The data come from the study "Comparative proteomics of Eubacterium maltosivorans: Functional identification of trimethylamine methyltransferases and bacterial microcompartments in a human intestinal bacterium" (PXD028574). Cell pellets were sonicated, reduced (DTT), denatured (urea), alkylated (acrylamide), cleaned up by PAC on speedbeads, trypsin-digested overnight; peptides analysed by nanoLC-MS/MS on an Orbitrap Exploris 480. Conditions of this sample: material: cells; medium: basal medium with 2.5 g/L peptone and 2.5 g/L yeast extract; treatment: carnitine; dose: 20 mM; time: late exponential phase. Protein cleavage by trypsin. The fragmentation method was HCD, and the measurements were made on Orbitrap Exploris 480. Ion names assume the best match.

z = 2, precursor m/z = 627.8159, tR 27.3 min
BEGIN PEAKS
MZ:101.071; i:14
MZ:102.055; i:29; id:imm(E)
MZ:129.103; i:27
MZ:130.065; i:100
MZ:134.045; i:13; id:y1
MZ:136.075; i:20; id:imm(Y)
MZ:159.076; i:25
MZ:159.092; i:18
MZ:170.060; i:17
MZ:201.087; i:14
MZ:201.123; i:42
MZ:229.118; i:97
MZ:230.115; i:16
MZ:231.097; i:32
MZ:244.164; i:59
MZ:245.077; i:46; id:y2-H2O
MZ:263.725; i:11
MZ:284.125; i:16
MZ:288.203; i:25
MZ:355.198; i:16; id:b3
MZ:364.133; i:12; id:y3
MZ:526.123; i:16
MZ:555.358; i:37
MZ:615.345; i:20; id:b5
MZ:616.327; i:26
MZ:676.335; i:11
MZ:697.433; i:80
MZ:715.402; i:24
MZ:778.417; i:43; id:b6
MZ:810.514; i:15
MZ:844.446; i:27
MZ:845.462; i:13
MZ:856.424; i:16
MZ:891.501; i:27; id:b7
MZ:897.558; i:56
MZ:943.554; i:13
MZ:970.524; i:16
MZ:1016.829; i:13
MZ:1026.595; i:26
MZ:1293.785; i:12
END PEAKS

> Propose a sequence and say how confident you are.
KPEIFYITED, 99%

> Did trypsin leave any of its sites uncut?
Zero missed sites.

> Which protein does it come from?
Ferredoxin (CPZ25_005375, A0A4P9C7S4), residues 279 to 288.